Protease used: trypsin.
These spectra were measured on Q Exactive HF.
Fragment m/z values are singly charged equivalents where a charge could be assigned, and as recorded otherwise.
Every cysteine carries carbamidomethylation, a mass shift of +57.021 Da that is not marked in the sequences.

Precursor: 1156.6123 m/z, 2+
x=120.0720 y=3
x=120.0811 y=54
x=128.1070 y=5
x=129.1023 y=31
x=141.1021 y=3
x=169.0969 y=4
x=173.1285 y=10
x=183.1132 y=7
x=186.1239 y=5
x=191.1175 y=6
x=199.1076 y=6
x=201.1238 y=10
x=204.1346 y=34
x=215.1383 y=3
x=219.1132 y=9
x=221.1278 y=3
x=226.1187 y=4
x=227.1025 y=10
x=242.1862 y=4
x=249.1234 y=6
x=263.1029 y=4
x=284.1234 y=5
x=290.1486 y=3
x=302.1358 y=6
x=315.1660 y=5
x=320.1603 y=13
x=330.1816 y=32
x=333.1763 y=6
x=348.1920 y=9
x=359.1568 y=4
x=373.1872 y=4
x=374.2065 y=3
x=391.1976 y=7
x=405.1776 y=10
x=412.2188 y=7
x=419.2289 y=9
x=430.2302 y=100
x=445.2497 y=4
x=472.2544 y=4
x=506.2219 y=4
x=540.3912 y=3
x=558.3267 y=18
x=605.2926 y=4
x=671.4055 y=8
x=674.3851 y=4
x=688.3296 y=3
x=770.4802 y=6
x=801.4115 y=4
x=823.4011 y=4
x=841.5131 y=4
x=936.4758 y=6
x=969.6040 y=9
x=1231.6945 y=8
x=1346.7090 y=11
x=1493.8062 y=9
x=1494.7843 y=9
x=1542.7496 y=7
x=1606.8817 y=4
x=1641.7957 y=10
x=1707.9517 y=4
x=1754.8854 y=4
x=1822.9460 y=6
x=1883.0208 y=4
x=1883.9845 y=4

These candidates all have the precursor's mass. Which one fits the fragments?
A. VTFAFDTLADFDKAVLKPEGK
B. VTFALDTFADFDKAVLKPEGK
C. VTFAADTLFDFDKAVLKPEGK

C, i.e. VTFAADTLFDFDKAVLKPEGK. For the b and y ions, the match counts are 17 for A, 17 for B and 22 for C.

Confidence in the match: 99%
What each peak is: y2+ +GK (204.1346), y3+ +E (333.1763), y4+ +P (430.2302), y5+ +K (558.3267), y6+ +L (671.4055), y7+ +V (770.4802), y8+ +A (841.5131), y9+ +K (969.6040), y11+ +FD (1231.6945), y12+ +D (1346.7090), y13+ +F (1493.8062), y14+ +L (1606.8817), y15+ +T (1707.9517), y16+ +D (1822.9460), b2+ +VT (201.1238), b3+ +F (348.1920), b4+ +A (419.2289), b6+ +AD (605.2926), b14+ (1542.7496), b15+ +V (1641.7957), b16+ +L (1754.8854), b17+ +K (1883.0208), y1-H2O+ (129.1023), y2-H2O+ (186.1239), y3-H2O+ (315.1660), y4-H2O+ (412.2188), b2-H2O+ (183.1132), b3-H2O+ (330.1816), b5-H2O+ (472.2544), b7-H2O+ (688.3296), b8-H2O+ (801.4115), a2+ (173.1285), FA-CO internal (191.1175), PE-CO internal (199.1076), TL internal (215.1383), FA internal (219.1132), TF-CO internal (221.1278), PE internal (227.1025), LK internal (242.1862), TF internal (249.1234), FD internal (263.1029), PEG internal (284.1234), FAA internal (290.1486), TFA internal (320.1603), AADT internal (359.1568), FDK internal (391.1976), FAAD internal (405.1776), DFDK internal (506.2219), immonium F (120.0811)